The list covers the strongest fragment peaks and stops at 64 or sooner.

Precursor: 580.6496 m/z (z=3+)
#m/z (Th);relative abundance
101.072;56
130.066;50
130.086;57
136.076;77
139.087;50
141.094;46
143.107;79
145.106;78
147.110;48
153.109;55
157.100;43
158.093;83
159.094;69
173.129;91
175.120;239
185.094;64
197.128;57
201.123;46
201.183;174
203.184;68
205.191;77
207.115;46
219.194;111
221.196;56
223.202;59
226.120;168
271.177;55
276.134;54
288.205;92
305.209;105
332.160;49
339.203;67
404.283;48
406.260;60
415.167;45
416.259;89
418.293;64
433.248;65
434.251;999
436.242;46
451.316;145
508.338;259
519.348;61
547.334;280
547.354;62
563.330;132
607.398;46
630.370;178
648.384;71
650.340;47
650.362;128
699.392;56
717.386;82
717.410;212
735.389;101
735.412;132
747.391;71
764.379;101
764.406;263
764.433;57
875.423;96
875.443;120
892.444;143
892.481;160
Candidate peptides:
#1 [iTRAQ8plex]-EITSLQNSFQLR [highly likely, 90%]
Mods: an iTRAQ 8-plex tag on the N-terminus
Molecular formula: C69[13C]7H126N21[15N]O24
Monoisotopic mass: 1738.9521 Da
Intensity explained: 54%
Bonds covered: 11 of 11
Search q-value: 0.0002
Taxon: Felis catus
Precursor neutral mass: 1738.927 Da
Order not shown by the fragments: none
Fragment matches:
101.072 → Imm-Q
158.093 → y1-NH3
173.129 → int SL-CO
175.120 → y1
201.123 → int SL
271.177 → y2-NH3
276.134 → int FQ
288.205 → y2
406.260 → a1
416.259 → y3
434.251 → b1
436.242 → y11+++
519.348 → a2
547.334 → b2
563.330 → y4
630.370 → b3-H2O
648.384 → b3
650.362 → y5
717.410 → b4-H2O
735.412 → b4
747.391 → y6-NH3
764.406 → y6
875.443 → y7-NH3
892.481 → y7

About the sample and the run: Sample organism: Felis catus. Experimental condition: time: 7 days post-infection. Enzyme used for proteolysis: trypsin. Measurements were performed with TripleTOF 5600 as the instrument.